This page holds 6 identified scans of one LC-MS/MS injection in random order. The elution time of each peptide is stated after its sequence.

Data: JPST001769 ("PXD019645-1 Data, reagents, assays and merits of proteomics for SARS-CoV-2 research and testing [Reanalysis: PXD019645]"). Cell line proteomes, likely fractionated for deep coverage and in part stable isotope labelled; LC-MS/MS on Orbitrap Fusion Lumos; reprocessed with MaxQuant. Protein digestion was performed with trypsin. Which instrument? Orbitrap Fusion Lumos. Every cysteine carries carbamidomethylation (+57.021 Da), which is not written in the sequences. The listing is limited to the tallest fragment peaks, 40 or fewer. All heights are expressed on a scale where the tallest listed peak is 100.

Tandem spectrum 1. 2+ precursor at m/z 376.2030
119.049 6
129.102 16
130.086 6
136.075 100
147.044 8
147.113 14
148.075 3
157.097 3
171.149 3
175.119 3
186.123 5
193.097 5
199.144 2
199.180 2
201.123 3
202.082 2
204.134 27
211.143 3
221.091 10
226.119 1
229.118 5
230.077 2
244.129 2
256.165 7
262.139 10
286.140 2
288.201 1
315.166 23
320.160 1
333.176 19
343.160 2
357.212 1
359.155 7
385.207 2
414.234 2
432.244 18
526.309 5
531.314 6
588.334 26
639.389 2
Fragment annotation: 129.102 [y_1-H2O] | 130.086 [y_1-NH3] | 136.075 [imm. Y] | 147.113 [y_1] | 157.097 [internal GV] | 171.149 [internal VV-CO] | 186.123 [y_2-H2O] | 193.097 [a_2] | 199.144 [internal VV] | 201.123 [internal VE-CO] | 204.134 [y_2] | 221.091 [b_2] | 229.118 [internal VE] | 256.165 [internal GVV] | 286.140 [internal VEG] | 315.166 [y_3-H2O] | 320.160 [b_3] | 333.176 [y_3] | 385.207 [internal GVVE] | 414.234 [y_4-H2O] | 432.244 [y_4] | 531.314 [y_5] | 588.334 [y_6]
Ranked matches: {"YGVVEGK": "99%"}
Recorded at 4.2 min

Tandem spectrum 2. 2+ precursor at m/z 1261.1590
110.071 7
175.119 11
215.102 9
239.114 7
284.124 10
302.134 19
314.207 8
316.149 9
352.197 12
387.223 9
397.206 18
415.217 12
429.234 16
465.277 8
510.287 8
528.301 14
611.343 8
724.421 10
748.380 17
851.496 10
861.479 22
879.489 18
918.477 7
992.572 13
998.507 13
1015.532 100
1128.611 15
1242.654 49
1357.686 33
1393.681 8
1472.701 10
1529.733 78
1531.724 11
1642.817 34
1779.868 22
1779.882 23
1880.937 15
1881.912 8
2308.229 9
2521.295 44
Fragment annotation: 110.071 [imm. H] | 175.119 [y_1] | 215.102 [b_2] | 239.114 [internal TH] | 284.124 [b_3-H2O] | 302.134 [b_3] | 314.207 [internal SIL] | 316.149 [internal DSI] | 352.197 [internal LTH] | 387.223 [a_4] | 397.206 [b_4-H2O] | 415.217 [b_4] | 429.234 [internal DSIL] | 465.277 [internal LLTH] | 510.287 [b_5-H2O] | 528.301 [b_5] | 724.421 [b_7-H2O] | 748.380 [y_6] | 851.496 [a_8] | 861.479 [b_8-H2O] | 879.489 [b_8] | 918.477 [y_8] | 992.572 [b_9] | 998.507 [y_9-NH3] | 1015.532 [y_9] | 1128.611 [y_10] | 1242.654 [y_11] | 1357.686 [y_12] | 1393.681 [b_13] | 1472.701 [y_13] | 1529.733 [y_14] | 1642.817 [y_15] | 1779.882 [y_16] | 1880.937 [y_17] | 2521.295 [parent]
Ranked matches: {"VDSILLTHIGDDNLPGINSMLQR": "99%"}
Recorded at 15.1 min

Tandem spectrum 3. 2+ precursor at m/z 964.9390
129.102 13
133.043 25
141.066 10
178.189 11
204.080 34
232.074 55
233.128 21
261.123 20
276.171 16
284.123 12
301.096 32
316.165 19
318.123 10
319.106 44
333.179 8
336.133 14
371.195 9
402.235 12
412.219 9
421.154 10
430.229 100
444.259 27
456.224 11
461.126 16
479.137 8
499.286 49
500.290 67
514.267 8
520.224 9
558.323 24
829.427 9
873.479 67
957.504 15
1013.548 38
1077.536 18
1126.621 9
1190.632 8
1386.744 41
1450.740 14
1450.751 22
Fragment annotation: 129.102 [y_1-H2O] | 133.043 [a_1] | 204.080 [a_2] | 232.074 [b_2] | 233.128 [internal PY-CO] | 261.123 [internal PY] | 276.171 [internal FK] | 284.123 [internal PGE] | 301.096 [b_3-H2O] | 316.165 [internal PAF] | 319.106 [b_3] | 333.179 [y_3] | 412.219 [y_4-H2O] | 421.154 [internal CPY] | 430.229 [y_4] | 444.259 [internal PAFK] | 461.126 [b_4-H2O] | 479.137 [b_4] | 558.323 [y_5] | 873.479 [y_8] | 1077.536 [y_10] | 1126.621 [y_11-CH4SO] | 1190.632 [y_11] | 1386.744 [y_13-CH4SO] | 1450.740 [y_13]
Ranked matches: {"CASCPYLGM[+15.9949]PAFKPGEK": "99%"}
Recorded at 7.7 min

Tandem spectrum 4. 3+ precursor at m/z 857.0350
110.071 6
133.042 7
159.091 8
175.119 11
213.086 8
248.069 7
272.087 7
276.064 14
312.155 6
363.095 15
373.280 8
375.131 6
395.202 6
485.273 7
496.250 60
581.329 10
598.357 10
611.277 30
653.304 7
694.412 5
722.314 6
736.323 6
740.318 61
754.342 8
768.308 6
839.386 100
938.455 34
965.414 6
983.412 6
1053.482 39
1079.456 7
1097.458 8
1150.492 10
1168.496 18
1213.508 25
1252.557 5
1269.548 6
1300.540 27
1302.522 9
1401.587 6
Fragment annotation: 110.071 [imm. H] | 133.042 [imm. C(cam)] | 159.091 [imm. W] | 175.119 [y_1] | 213.086 [b_2-H2O] | 248.069 [internal SC] | 276.064 [internal CD] | 312.155 [b_3-H2O] | 363.095 [internal SCD] | 375.131 [internal CDV] | 395.202 [y_3] | 496.250 [y_4] | 611.277 [y_5] | 653.304 [b_5] | 722.314 [y_6-H2O] | 740.318 [y_6] | 754.342 [b_6] | 839.386 [y_7] | 938.455 [y_8] | 965.414 [b_8-H2O] | 983.412 [b_8] | 1053.482 [y_9] | 1079.456 [b_9-H2O] | 1097.458 [b_9] | 1150.492 [b_10-H2O] | 1168.496 [b_10] | 1213.508 [y_10] | 1269.548 [b_11] | 1300.540 [y_11] | 1401.587 [y_12]
Ranked matches: {"ETVWHTNDNATSCDVVEDTGYR": "99%"}
Recorded at 8.8 min

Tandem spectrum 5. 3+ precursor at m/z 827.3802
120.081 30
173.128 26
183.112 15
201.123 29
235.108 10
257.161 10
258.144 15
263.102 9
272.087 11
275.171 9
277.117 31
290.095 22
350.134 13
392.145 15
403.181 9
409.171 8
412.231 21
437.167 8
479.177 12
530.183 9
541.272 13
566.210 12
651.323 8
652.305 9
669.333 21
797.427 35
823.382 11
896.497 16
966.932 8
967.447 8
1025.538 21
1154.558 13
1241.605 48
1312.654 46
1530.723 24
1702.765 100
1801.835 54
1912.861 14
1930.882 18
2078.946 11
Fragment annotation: 120.081 [imm. F] | 173.128 [a_2] | 183.112 [b_2-H2O] | 201.123 [b_2] | 235.108 [internal DF-CO] | 257.161 [y_2-H2O] | 258.144 [y_2-NH3] | 263.102 [internal DF] | 275.171 [y_2] | 277.117 [internal FE] | 350.134 [internal SDF] | 392.145 [internal DFE] | 403.181 [b_4] | 412.231 [y_3] | 437.167 [internal SSDF] | 479.177 [internal SDFE] | 541.272 [y_4] | 651.323 [y_5-H2O] | 652.305 [y_5-NH3] | 669.333 [y_5] | 797.427 [y_6] | 823.382 [y_14 2+] | 896.497 [y_7] | 1025.538 [y_8] | 1241.605 [y_10] | 1312.654 [y_11] | 1530.723 [y_13] | 1702.765 [y_15] | 1801.835 [y_16] | 1912.861 [y_17-H2O] | 1930.882 [y_17]
Ranked matches: {"ISSDFEVGDSMASEEVKQEHQK": "99%"}
Recorded at 7.7 min

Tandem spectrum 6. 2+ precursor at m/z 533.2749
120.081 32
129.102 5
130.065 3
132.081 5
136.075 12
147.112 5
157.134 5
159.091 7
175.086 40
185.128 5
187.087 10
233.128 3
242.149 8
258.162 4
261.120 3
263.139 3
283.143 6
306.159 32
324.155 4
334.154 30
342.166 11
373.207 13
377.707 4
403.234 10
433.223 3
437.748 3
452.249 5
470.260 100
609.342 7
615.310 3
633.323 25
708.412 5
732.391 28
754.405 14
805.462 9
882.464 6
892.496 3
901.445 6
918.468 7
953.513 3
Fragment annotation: 120.081 [imm. F] | 129.102 [y_1-H2O] | 136.075 [imm. Y] | 147.112 [y_1] | 159.091 [imm. W] | 263.139 [internal VY] | 306.159 [a_2] | 324.155 [internal PPE] | 334.154 [b_2] | 373.207 [y_3] | 433.223 [b_3] | 452.249 [y_4-H2O] | 470.260 [y_4] | 615.310 [y_5-H2O] | 633.323 [y_5] | 732.391 [y_6] | 901.445 [y_7-NH3] | 918.468 [y_7]
Ranked matches: {"FWVYPPEK": "99%"}
Recorded at 10.6 min